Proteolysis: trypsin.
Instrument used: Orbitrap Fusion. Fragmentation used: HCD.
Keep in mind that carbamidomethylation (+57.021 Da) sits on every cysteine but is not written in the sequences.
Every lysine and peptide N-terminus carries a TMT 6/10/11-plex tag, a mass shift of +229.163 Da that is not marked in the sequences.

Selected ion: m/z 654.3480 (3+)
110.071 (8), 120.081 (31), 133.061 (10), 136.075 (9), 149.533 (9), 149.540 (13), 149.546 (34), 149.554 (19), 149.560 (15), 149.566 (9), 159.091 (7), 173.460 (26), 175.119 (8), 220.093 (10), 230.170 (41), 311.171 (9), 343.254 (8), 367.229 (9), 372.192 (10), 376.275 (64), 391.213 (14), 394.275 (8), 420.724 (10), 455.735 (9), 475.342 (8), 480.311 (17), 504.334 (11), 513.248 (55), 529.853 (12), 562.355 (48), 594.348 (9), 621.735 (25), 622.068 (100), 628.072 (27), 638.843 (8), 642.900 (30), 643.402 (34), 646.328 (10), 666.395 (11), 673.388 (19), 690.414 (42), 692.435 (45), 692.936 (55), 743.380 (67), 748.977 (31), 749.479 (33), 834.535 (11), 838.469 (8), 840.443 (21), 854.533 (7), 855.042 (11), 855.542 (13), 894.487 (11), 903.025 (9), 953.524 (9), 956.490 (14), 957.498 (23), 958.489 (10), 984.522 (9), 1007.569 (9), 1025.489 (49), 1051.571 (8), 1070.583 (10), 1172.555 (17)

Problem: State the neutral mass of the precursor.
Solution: By the relation M = (m/z − 1.00728) × 3, M is 1960.022 Da.

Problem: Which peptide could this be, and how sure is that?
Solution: HLWDEDFVQWK
Probability: 0.99

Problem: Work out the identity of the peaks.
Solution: y1 (376.275), b6^2 (513.248), b6 (1025.489), y2 (562.355), y3 (690.414), tag ion (230.170), F immonium (120.081), y3-NH3 (673.388), b2 (480.311), b7 (1172.555), b4^2 (391.213), b3 (666.395), b5^2 (455.735), b1 (367.229), y6 (1051.571), H immonium (110.071), W immonium (159.091)

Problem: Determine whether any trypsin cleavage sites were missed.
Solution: No site was missed.